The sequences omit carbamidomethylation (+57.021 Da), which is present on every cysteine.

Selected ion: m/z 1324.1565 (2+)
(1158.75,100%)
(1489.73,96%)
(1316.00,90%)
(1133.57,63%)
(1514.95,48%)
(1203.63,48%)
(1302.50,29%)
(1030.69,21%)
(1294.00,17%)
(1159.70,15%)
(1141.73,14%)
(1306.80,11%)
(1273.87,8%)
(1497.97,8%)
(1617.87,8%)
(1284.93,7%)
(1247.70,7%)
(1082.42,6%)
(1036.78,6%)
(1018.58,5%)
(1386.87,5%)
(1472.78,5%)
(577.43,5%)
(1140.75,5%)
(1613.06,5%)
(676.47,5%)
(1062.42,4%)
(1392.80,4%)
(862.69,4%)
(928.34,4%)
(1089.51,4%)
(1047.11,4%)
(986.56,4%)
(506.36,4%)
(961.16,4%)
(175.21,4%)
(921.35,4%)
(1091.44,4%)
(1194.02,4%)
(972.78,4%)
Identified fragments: 175.21 is y1 +R | 506.36 is y4 +FLA | 577.43 is y5 +A | 676.47 is y6 +V | 862.69 is y8 +SV | 1030.69 is y10 +PA | 1158.75 is y11 +Q | 1273.87 is y12 +D | 1386.87 is y13 +L | 1514.95 is y14 +Q | 921.35 is y17^2+ +PND | 1018.58 is b11 | 1133.57 is b12 +D | 1489.73 is b15 +QLD | 1617.87 is b16 +Q | 1140.75 is y11-H2O | 1141.73 is y11-NH3 | 1497.97 is y14-NH3 | 1613.06 is y15-NH3 | 1472.78 is b15-NH3 | 1159.70 is y11 13C
Candidate: IEGANATAGPNDQLDQPASVVAFLAR + a sodium ion in place of a proton (+21.982 Da) (site open), toss-up
Measured neutral mass: 2646.298 Da

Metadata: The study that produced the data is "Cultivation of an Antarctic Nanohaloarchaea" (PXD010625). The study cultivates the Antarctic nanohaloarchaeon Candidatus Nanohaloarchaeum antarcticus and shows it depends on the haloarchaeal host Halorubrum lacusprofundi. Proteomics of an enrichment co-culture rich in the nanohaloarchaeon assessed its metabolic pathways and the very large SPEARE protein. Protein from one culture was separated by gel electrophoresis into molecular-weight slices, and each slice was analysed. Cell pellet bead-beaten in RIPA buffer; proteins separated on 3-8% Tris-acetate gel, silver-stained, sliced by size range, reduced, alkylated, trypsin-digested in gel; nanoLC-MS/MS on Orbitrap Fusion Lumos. Conditions of this sample: run type: fraction series; organism: Candidatus Nanohaloarchaeum antarcticus with Halorubrum lacusprofundi (enrichment co-culture); material: cells (whole cell protein extract); extract: SDS-PAGE gel slice, in-gel trypsin digest; fraction: gel slice 175-315 kDa. enzyme=trypsin. Acquisition instrument: Orbitrap Fusion Lumos. Expect fragment mass errors of up to 0.5 m/z.